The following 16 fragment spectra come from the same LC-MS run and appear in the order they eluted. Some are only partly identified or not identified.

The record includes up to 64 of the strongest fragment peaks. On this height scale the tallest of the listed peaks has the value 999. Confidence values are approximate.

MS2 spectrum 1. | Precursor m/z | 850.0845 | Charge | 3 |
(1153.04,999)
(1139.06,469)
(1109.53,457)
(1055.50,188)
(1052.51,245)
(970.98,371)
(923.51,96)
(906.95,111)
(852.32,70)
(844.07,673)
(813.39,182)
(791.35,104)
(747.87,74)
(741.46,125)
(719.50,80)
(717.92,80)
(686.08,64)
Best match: PVSRPVASEPVDREYEEYNSPK
Probability: 60%
Alternatives: -
Fragment annotation:
813.39 → y13^2
844.07 → precursor-H2O^3
923.51 → b9
970.98 → b17^2
1052.51 → b18^2
1109.53 → b19^2
1153.04 → b20^2

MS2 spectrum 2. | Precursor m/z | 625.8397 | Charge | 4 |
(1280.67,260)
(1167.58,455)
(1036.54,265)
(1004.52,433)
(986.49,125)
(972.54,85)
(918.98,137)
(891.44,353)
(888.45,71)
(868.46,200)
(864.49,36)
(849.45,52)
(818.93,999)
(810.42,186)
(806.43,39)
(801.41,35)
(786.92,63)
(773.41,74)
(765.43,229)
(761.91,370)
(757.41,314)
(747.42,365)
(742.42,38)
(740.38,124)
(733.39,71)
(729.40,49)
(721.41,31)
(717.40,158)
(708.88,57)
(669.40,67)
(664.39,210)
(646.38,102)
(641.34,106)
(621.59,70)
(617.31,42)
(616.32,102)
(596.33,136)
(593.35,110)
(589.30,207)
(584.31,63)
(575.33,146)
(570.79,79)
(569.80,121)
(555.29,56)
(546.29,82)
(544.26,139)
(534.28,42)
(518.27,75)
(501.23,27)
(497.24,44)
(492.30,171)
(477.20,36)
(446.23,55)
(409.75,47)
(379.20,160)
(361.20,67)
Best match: HQLITATVNGGKLYIC(+71.04)KAQAGDK
Probability: 90%
Alternatives: -
Fragment annotation:
361.20 → b3-H2O
379.20 → b3
492.30 → b4
501.23 → y5-NH3
546.29 → y15^3
575.33 → b5-H2O
589.30 → y6
593.35 → b5
621.59 → precursor-NH3^4
646.38 → b6-H2O
664.39 → b6
717.40 → y7
733.39 → y13^2
747.42 → b7-H2O
761.91 → y14^2
765.43 → b7
810.42 → y15-NH3^2
818.93 → y15^2
864.49 → b8
868.46 → y16^2
891.44 → y8
918.98 → y17^2
1004.52 → y9
1167.58 → y10
1280.67 → y11

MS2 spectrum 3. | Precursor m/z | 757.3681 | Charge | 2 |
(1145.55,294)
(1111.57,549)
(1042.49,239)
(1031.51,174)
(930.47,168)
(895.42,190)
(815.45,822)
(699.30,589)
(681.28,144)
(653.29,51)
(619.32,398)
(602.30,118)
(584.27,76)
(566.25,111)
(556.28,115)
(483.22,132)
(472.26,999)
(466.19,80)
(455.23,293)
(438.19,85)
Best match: PGS(+27.99)VNTDPVFPNNK
Probability: 20%
Alternatives: (+27.99)-PGSVNTDPVFPNNK (15%)
These differ only in where the modification sits.
Fragment annotation (best match):
455.23 → y4-NH3
466.19 → b5-NH3
472.26 → y4
483.22 → b5
566.25 → b6-H2O
584.27 → b6
602.30 → y5-NH3
619.32 → y5
681.28 → b7-H2O
699.30 → b7
815.45 → y7
895.42 → b9
930.47 → y8
1031.51 → y9
1042.49 → b10
1145.55 → y10

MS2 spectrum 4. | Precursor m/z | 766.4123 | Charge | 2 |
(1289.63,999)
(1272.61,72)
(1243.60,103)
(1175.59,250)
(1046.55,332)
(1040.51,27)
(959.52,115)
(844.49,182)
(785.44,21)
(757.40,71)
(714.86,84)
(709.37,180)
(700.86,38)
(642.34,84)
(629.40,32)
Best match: LKNESDSQLLDIR at M+1
Probability: 99%
Alternatives: -
Fragment annotation:
629.40 → y5
700.86 → y12-NH3^2
709.37 → y12^2
757.40 → precursor-NH3^2
844.49 → y7
959.52 → y8
1046.55 → y9
1175.59 → y10
1272.61 → y11-NH3
1289.63 → y11

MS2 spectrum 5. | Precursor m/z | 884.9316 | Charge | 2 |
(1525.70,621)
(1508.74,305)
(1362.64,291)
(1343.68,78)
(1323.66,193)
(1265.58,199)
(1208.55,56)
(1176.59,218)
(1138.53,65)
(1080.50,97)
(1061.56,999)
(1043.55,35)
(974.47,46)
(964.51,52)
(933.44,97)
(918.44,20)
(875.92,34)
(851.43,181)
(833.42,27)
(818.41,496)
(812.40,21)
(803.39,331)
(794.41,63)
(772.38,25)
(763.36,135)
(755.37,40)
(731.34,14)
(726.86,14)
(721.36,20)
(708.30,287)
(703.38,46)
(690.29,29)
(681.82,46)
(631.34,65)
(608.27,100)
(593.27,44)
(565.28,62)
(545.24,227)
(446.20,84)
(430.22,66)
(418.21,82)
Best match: YPGGAFDPLGYSK(+57.02)DPK
Probability: 65%
Alternatives: YPGGAFDPLGYSKD(+57.02)PK (5%)
These differ only in where the modification sits.
Fragment annotation (best match):
446.20 → b5
545.24 → int(PGGAFD)
565.28 → a6
593.27 → b6
631.34 → y5
690.29 → b7-H2O
703.38 → int(PLGYSK(+57.02))
708.30 → b7
763.36 → b14^2
794.41 → y6
803.39 → y15^2
833.42 → y7-H2O
851.43 → y7
875.92 → precursor-H2O^2
918.44 → b9
964.51 → y8
1043.55 → y9-H2O
1061.56 → y9
1138.53 → b11
1176.59 → y10
1323.66 → y11
1508.74 → y14
1525.70 → b14

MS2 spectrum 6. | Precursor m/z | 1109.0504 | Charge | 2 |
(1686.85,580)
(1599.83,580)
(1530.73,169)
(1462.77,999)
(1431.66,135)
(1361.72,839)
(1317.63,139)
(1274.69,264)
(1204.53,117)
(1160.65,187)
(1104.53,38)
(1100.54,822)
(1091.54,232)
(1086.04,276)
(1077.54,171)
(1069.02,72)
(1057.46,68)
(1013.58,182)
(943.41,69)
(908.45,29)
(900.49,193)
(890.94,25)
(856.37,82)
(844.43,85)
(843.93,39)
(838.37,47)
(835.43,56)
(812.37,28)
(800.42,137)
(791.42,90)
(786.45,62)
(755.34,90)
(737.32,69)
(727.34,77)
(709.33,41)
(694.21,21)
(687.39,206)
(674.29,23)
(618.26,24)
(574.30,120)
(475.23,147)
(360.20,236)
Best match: SS(+27.99)SLQSHTSNFLNVLVDANR
Probability: 30%
Alternatives: SSS(+27.99)LQSHTSNFLNVLVDANR (30%); S(+27.99)SSLQSHTSNFLNVLVDANR (30%)
These differ only in where the modification sits.
Fragment annotation (best match):
360.20 → y3
475.23 → y4
574.30 → y5
618.26 → b6
687.39 → y6
727.34 → a7
737.32 → b7-H2O
755.34 → b7
786.45 → y7
791.42 → y14-H2O^2
800.42 → y14^2
835.43 → y15-NH3^2
838.37 → b8-H2O
843.93 → y15^2
856.37 → b8
900.49 → y8
943.41 → b9
1013.58 → y9
1057.46 → b10
1100.54 → precursor-NH3^2
1160.65 → y10
1204.53 → b11
1274.69 → y11
1317.63 → b12
1361.72 → y12
1431.66 → b13
1462.77 → y13
1530.73 → b14
1599.83 → y14
1686.85 → y15

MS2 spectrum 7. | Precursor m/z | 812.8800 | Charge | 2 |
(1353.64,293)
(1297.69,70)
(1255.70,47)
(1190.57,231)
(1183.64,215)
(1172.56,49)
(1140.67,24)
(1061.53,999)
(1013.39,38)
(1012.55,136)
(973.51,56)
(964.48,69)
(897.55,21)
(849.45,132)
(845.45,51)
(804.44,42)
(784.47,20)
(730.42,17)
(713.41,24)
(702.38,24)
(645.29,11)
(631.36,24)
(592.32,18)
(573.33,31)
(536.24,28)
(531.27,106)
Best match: DGVYEPDFEK(+27.99)LER
Probability: 90%
Alternatives: -
Fragment annotation:
531.27 → y8^2
573.33 → y4
645.29 → int(PDFEK(+27.99))
702.38 → y5
849.45 → y6
964.48 → y7
1061.53 → y8
1172.56 → y9-H2O
1190.57 → y9
1353.64 → y10

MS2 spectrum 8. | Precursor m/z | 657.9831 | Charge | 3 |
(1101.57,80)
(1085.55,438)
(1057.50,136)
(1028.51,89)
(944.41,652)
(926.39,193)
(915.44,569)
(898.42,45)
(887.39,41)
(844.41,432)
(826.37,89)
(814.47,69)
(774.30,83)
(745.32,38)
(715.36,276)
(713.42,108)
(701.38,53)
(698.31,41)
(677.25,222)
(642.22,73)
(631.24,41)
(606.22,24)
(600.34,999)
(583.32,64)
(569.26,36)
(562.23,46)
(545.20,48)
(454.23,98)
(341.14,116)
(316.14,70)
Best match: AGDNGFDPLGLAEDPENLK
Probability: 99%
Alternatives: -
Fragment annotation:
341.14 → int(PEN)
454.23 → int(PENL)
545.20 → b6-NH3
562.23 → b6
583.32 → y5-NH3
600.34 → y5
677.25 → b7
715.36 → y6
774.30 → b8
844.41 → y7
887.39 → b9
898.42 → y8-NH3
915.44 → y8
926.39 → b10-H2O
944.41 → b10
1057.50 → b11
1085.55 → y10

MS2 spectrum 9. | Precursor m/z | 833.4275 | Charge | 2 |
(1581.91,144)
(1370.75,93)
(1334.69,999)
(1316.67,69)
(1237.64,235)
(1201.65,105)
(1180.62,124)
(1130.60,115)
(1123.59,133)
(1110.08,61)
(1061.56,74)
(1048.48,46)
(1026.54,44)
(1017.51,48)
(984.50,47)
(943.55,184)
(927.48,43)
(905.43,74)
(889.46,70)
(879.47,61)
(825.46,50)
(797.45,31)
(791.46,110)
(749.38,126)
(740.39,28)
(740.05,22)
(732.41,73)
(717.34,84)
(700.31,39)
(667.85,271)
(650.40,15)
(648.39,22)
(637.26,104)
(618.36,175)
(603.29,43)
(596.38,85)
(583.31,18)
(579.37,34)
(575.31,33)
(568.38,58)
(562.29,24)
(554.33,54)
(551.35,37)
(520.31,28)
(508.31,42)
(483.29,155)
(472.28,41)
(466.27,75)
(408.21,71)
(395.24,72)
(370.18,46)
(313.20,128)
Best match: PAYPGGPFFNPLGFGK
Probability: 99%
Alternatives: -
Fragment annotation:
603.29 → int(PFFNP)
618.36 → y6
667.85 → y13^2
732.41 → y7
749.38 → y14^2
879.47 → y8
1026.54 → y9
1048.48 → b10
1123.59 → y10
1180.62 → y11
1237.64 → y12
1334.69 → y13

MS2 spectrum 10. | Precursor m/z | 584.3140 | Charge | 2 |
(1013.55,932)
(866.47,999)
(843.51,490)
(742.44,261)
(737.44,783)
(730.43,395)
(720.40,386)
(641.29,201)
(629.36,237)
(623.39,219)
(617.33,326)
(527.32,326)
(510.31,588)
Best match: GPFENLLQHL
Probability: 99%
Alternatives: -
Fragment annotation:
510.31 → y4
623.39 → y5
641.29 → b6-NH3
720.40 → y6-NH3
737.44 → y6
866.47 → y7
1013.55 → y8

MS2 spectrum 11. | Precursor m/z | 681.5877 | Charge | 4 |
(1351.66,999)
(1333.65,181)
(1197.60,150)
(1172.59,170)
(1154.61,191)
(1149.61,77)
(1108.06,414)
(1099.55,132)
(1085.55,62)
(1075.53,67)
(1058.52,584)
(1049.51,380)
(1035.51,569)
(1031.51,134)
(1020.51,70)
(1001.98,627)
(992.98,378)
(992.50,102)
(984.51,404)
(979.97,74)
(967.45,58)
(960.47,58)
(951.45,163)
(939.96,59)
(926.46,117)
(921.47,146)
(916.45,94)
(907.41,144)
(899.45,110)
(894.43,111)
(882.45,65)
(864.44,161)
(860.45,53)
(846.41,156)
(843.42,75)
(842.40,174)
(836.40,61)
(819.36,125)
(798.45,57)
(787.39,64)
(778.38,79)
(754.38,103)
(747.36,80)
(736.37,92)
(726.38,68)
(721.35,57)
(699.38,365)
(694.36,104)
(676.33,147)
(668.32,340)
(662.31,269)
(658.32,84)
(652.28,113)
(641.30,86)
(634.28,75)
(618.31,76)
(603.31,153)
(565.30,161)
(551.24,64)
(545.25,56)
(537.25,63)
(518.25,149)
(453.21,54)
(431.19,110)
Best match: GPFENLLQHLSDPW(+15.99)HNTIVQTFN
Probability: 45%
Alternatives: GPFENLLQHLSDPWH(+15.99)NTIVQTFN (15%); GPFENLLQHLSDP(+15.99)WHNTIVQTFN (15%)
These differ only in where the modification sits.
Fragment annotation (best match):
431.19 → b4
453.21 → int(HLSD)
551.24 → int(PW(+15.99)HN)
641.30 → b6-NH3
652.28 → int(PW(+15.99)HNT)
658.32 → b6
668.32 → b17^3
676.33 → b12^2
754.38 → b7-NH3
864.44 → b22^3
882.45 → b8-NH3
894.43 → b15^2
899.45 → b8
951.45 → b16^2
992.98 → b17-H2O^2
1001.98 → b17^2
1049.51 → b18-H2O^2
1058.52 → b18^2
1099.55 → b19-NH3^2
1108.06 → b19^2
1149.61 → b10
1333.65 → y22^2
1351.66 → b12

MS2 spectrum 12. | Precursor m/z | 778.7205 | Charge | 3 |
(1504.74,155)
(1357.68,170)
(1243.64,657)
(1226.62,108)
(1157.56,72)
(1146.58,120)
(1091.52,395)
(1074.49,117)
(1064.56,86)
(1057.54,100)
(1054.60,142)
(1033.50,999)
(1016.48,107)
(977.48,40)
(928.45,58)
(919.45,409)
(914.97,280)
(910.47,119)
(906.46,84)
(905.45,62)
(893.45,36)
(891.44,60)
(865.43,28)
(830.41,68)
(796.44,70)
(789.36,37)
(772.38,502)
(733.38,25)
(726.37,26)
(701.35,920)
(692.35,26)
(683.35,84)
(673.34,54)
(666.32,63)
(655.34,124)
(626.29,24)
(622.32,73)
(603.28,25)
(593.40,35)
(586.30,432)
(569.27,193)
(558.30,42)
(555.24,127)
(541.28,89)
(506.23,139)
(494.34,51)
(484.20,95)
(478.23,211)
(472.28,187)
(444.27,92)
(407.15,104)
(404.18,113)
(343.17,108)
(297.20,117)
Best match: GEVGYPGGIFNPLNFAPT(+27.99)QEAK
Probability: 80%
Alternatives: -
Fragment annotation:
343.17 → b4
478.23 → a5
484.20 → int(PT(+27.99)QE)
506.23 → b5
555.24 → int(PT(+27.99)QEA)
586.30 → int(PGGIFN)
603.28 → b6
622.32 → y11^2
701.35 → y6
772.38 → y7
830.41 → b9
906.46 → y17-NH3^2
914.97 → y17^2
919.45 → y8
977.48 → b10
1016.48 → y9-NH3
1033.50 → y9
1074.49 → b11-NH3
1091.52 → b11
1146.58 → y10
1226.62 → y11-NH3
1243.64 → y11
1357.68 → y12
1504.74 → y13

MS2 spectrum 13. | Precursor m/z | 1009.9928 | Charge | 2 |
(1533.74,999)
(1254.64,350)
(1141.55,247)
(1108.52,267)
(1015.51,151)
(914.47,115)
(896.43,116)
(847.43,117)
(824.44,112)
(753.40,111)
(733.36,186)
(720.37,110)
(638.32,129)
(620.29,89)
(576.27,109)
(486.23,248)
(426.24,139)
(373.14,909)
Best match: GEWLPGLASPDYLTGSLAGD
Probability: 90%
Alternatives: -
Fragment annotation:
426.24 → int(PGLAS)
486.23 → b4
620.29 → y7
733.36 → y8
753.40 → b7
824.44 → b8
896.43 → y9
1108.52 → y11
1533.74 → y16

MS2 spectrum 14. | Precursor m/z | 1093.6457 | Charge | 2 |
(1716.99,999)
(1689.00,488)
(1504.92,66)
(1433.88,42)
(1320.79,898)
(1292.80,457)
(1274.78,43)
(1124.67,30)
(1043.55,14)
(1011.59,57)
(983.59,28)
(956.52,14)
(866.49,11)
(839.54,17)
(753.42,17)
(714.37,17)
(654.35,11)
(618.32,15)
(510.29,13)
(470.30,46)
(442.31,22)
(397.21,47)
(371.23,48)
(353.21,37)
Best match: IVTGVPDAIPVIGS(+27.99)PLVELLR
Probability: 40%
Alternatives: -
Fragment annotation:
353.21 → b4-H2O
371.23 → b4
397.21 → int(PDAI)
470.30 → b5
753.42 → b8
839.54 → y7
866.49 → b9
1011.59 → y9
1124.67 → y10
1320.79 → y12
1433.88 → y13
1504.92 → y14
1716.99 → y16

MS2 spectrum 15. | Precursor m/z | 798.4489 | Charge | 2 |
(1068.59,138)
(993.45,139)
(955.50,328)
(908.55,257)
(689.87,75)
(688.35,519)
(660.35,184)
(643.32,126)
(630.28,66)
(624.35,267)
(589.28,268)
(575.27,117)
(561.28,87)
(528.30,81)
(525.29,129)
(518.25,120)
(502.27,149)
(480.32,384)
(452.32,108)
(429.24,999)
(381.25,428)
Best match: WAM(+15.99)LAVPGILVPEAL
Probability: 60%
Alternatives: W(+15.99)AMLAVPGILVPEAL (30%)
These differ only in where the modification sits.
Fragment annotation (best match):
381.25 → int(LAVP)
429.24 → y4
480.32 → int(PGILV)
518.25 → b4
525.29 → b5-CH4SO
528.30 → y5
589.28 → b5
624.35 → b6-CH4SO
660.35 → a6
688.35 → b6
908.55 → y9
955.50 → b9
1068.59 → b10

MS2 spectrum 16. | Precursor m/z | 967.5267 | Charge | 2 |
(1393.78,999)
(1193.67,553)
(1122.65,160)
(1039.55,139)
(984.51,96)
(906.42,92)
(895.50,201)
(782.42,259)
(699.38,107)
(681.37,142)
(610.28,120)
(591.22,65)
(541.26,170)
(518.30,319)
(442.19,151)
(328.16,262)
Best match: (+27.99)-EAVNVSLANLLTYPFVR
Probability: 90%
Alternatives: -
Fragment annotation:
328.16 → b3
442.19 → b4
518.30 → y4
541.26 → b5
610.28 → b6-H2O
681.37 → y5
782.42 → y6
895.50 → y7
1039.55 → b10
1122.65 → y9
1193.67 → y10
1393.78 → y12

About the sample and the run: The sample was obtained from Arabidopsis thaliana. Sample details: strain: Col-0; time: 2.5 weeks growth; medium: soil, 16 hour photoperiod. Proteins were subjected to digestion with trypsin. The instrument was Q Exactive.